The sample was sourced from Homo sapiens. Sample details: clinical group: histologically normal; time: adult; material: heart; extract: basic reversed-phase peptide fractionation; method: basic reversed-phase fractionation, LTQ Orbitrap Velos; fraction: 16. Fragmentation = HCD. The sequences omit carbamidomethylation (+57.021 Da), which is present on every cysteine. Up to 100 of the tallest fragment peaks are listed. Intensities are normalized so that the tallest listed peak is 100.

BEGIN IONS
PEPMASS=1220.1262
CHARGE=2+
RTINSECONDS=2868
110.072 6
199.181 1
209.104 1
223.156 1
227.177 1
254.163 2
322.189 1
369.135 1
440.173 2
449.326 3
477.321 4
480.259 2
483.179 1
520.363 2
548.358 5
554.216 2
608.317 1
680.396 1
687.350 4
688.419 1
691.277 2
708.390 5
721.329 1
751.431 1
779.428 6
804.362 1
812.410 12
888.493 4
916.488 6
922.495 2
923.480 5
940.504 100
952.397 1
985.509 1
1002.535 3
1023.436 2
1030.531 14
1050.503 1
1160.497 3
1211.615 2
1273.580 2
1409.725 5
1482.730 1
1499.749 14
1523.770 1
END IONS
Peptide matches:
1) LLLHACAHNPTGVDPRPEQWK	0.99
Modified residues: only the fixed ones
Chemical formula: C108H167N33O30S
Theoretical neutral mass: 2438.2277 Da
Bond coverage: 11 of 20
From protein: Aspartate aminotransferase, mitochondrial (GOT2, P00505)
Residues: 207-227
Taxon: Homo sapiens
Neutral mass: 2438.238 Da
Peak identities: 940.504: y7, 1030.531: b9, 1499.749: b14, 916.488: b8, 779.428: b7, 110.072: imm. H, 1409.725: y12, 548.358: b5, 708.390: b6, 923.480: y7-NH3, 687.350: y5, 477.321: b4, 888.493: a8, 449.326: a4, 1002.535: a9, 1211.615: y10, 254.163: internal PR, 480.259: internal PRPE, 922.495: y7-H2O, 520.363: a5, 440.173: internal HACA, 227.177: b2, 680.396: a6, 369.135: internal HAC, 1523.770: y13, 1482.730: b14-NH3, 483.179: internal CAHN, 751.431: a7, 209.104: internal HA, 199.181: a2, 322.189: internal LHA, 608.317: internal PRPEQ, 1050.503: y18++